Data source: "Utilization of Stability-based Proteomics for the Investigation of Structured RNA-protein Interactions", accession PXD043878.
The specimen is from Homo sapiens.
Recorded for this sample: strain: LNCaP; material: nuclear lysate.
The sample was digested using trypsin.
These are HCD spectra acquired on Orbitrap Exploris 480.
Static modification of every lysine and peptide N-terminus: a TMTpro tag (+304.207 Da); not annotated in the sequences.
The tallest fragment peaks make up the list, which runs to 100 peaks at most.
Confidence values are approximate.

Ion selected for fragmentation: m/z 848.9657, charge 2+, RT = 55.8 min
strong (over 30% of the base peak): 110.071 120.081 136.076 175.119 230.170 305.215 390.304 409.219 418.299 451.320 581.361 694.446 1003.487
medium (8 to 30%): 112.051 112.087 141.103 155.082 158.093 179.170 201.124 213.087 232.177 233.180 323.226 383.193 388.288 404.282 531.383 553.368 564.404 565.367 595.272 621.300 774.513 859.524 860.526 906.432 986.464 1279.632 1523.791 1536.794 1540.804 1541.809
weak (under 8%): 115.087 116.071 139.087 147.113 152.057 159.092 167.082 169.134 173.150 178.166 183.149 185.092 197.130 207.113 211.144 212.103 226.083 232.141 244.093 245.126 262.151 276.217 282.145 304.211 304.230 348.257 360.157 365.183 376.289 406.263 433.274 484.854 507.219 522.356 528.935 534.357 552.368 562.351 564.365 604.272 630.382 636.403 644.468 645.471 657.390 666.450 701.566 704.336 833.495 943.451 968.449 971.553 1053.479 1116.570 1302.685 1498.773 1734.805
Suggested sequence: LYLPPSTPDFSR
Assignment confidence: very high, 99%
PTMs: only the fixed ones
Cleavages seen: 8 of 11
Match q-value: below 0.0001
Protein's organism: Homo sapiens
Order taken from the database: P5-T7, P8-D9
Matched peaks:
y1	175.12
y2	262.15
y3	409.22
y5	621.30
y8	906.43
y9	1003.49
y10	1116.57
y11	1279.63
b1	418.30
b2	581.36
b3	694.45
y1-NH3	158.09
y2-NH3	245.13
y4-NH3	507.22
y5-NH3	604.27
y6-H2O	704.34
y9-NH3	986.46
a1	390.30
a2	553.37
a3	666.45
int. PPS	282.15
int. PDF	360.16
int. PPST	383.19
int. PPSTPD	595.27
R-NH3 immonium	112.09
F immonium	120.08
Y immonium	136.08
intact tag	305.22